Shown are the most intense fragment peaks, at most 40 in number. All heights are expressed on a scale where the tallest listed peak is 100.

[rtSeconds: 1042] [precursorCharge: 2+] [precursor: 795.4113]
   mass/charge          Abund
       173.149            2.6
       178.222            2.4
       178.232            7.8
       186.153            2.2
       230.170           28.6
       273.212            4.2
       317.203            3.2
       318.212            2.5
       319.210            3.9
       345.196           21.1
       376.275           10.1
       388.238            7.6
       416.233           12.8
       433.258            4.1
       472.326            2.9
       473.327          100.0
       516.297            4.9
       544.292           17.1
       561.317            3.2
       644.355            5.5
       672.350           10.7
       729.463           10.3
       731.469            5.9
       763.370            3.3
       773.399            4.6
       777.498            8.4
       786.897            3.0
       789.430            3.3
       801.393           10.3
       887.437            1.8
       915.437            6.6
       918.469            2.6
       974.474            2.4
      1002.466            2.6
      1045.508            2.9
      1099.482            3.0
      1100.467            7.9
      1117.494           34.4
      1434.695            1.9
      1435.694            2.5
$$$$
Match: [TMT6plex]-DAQQENSDPK[TMT6plex]
Assignment confidence: 99%
Chemical formula: C60[13C]8H110N16[15N]2O25; Share of listed intensity explained: 81%; Cleavages seen: 9 of 9; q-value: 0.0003; Measured neutral mass: 1588.808 Da
Identified fragments: 230.170 [whole tag], 317.203 [a1], 345.196 [b1], 376.275 [y1], 388.238 [a2], 416.233 [b2], 473.327 [y2], 516.297 [a3], 544.292 [b3], 644.355 [a4], 672.350 [b4], 773.399 [a5], 786.897 [parent-NH3 2+], 789.430 [y5], 801.393 [b5], 887.437 [a6], 915.437 [b6], 918.469 [y6], 974.474 [a7], 1002.466 [b7], 1099.482 [b8-H2O], 1100.467 [b8-NH3], 1117.494 [b8]

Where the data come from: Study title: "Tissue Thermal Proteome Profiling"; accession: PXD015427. Material from Rattus norvegicus was analysed. The peptides result from digestion with trypsin. Note that the data were acquired on Q Exactive with HCD fragmentation.